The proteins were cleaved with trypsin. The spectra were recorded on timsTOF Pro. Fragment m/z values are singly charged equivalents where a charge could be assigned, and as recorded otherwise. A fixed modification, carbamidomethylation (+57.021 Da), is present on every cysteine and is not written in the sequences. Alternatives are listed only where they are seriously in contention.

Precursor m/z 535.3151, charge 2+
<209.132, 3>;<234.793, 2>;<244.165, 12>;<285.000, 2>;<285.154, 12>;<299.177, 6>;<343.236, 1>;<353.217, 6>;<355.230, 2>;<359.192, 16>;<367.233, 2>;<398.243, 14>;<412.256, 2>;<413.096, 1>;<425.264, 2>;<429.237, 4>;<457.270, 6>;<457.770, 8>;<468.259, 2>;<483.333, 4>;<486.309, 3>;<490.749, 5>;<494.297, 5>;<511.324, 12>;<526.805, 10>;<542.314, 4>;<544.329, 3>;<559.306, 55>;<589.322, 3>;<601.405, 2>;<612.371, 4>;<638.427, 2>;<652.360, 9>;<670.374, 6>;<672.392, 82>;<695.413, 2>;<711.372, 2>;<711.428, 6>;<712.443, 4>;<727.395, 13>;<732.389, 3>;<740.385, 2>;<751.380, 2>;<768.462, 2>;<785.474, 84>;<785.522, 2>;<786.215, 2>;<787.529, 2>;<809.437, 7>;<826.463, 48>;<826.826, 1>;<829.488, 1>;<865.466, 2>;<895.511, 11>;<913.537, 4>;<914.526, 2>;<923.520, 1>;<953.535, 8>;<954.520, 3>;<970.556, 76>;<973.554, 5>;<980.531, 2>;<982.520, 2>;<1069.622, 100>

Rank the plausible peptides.
VGQLLK(lac)DPK
Certainty: 0.90
Close rivals: none

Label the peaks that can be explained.
244.165	y2
285.154	b3
359.192	y3
398.243	b4
412.256	internal GQLL
429.237	internal LK(lac)D
457.270	y7(2+)
494.297	b5-NH3
511.324	b5
526.805	precursor-NH3(2+)
542.314	internal LLK(lac)D
559.306	y4
672.392	y5
785.474	y6
809.437	b7-NH3
826.463	b7
913.537	y7
923.520	b8
953.535	y8-NH3
970.556	y8
1069.622	precursor

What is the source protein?
ATP synthase peripheral stalk subunit OSCP, mitochondrial (Atp5po, Q9DB20), residues 65 to 73.

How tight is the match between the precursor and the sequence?
Theory gives m/z 535.3162; the error is then -2.1 ppm.